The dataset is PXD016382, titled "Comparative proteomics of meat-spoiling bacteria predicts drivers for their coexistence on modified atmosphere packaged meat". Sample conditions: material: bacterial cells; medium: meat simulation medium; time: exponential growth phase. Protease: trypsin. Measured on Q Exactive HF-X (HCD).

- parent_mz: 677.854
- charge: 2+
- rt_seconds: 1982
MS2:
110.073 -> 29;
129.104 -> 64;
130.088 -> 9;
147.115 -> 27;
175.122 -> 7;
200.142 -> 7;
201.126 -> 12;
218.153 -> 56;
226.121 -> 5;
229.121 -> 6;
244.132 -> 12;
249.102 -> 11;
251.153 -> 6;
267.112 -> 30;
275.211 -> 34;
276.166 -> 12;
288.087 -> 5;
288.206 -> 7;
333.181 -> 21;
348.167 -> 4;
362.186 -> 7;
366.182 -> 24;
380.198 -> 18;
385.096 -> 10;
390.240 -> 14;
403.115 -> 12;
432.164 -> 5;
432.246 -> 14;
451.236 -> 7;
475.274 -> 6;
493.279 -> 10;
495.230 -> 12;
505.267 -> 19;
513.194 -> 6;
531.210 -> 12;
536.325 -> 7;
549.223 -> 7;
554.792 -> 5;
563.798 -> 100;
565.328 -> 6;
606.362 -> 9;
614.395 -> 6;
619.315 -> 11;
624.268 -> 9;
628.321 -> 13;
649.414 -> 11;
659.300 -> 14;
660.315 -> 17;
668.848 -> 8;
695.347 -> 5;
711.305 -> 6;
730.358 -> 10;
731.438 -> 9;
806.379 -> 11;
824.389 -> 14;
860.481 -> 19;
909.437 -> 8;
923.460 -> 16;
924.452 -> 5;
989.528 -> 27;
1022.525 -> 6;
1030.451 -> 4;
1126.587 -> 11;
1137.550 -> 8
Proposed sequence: VEHEESLVVDAK
Reliability: firm
Calculated monoisotopic mass: 1353.6776 Da
Intensity explained: 65%
Cleavages seen: 11 of 11
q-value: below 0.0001
Protein: DNA gyrase subunit A (gyrA, A0A9Q3SYB2)
Protein positions: 808-819
Protein's organism: Leuconostoc gasicomitatum
Fragment matches:
* 147.115 = y1+
* 218.153 = y2+
* 333.181 = y3+
* 432.246 = y4+
* 731.438 = y7+
* 860.481 = y8+
* 989.528 = y9+
* 1126.587 = y10+
* 563.798 = y10++
* 628.321 = y11++
* 229.121 = b2+
* 366.182 = b3+
* 495.230 = b4+
* 624.268 = b5+
* 711.305 = b6+
* 824.389 = b7+
* 923.460 = b8+
* 1022.525 = b9+
* 1137.550 = b10+
* 129.104 = y1-H2O+
* 130.088 = y1-NH3+
* 200.142 = y2-H2O+
* 554.792 = y10-H2O++
* 619.315 = y11-H2O++
* 348.167 = b3-H2O+
* 806.379 = b7-H2O+
* 201.126 = a2+
* 668.848 = precursor-H2O++
* 249.102 = internal EH-H2O
* 267.112 = internal EH
* 110.073 = immonium H